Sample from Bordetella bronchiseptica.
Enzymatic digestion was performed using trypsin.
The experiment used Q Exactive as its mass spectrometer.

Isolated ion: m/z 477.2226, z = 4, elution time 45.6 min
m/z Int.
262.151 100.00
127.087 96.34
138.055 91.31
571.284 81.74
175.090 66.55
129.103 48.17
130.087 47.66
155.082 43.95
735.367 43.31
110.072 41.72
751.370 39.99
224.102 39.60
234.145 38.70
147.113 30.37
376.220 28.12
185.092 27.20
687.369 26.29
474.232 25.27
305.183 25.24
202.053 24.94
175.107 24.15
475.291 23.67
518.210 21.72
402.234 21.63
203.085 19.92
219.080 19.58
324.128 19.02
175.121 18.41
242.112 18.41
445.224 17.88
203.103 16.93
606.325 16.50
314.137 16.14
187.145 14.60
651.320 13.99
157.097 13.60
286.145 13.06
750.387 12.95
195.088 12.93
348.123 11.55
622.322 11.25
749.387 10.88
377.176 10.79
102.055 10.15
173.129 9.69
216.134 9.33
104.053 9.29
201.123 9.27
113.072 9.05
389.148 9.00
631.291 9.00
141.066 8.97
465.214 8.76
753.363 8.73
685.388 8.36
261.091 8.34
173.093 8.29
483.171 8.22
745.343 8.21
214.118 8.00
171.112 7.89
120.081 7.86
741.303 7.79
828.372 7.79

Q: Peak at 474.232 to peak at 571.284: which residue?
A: The observed gap, 97.052, agrees with the residue mass of proline (P), 97.053.

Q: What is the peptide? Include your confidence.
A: GHHADIGGTTPGSM(+15.99)PPDSR (confidence 0.90)

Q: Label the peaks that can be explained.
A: imm M 104.05; imm H 110.07; y(1) 175.12; b(2) 195.09; internal PGS-H2O 224.10; internal PGS 242.11; y(2) 262.15; y(5)++ 286.15; b(3)-H2O 314.14; internal HAD 324.13; y(3) 377.18; internal PGSM(+15.99) 389.15; b(10)-H2O++ 465.21; y(4) 474.23; b(5) 518.21; y(5) 571.28; b(6) 631.29; b(8) 745.34; b(9)-H2O 828.37

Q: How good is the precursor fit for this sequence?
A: Calculated m/z: 477.2182; error: +9.3 ppm.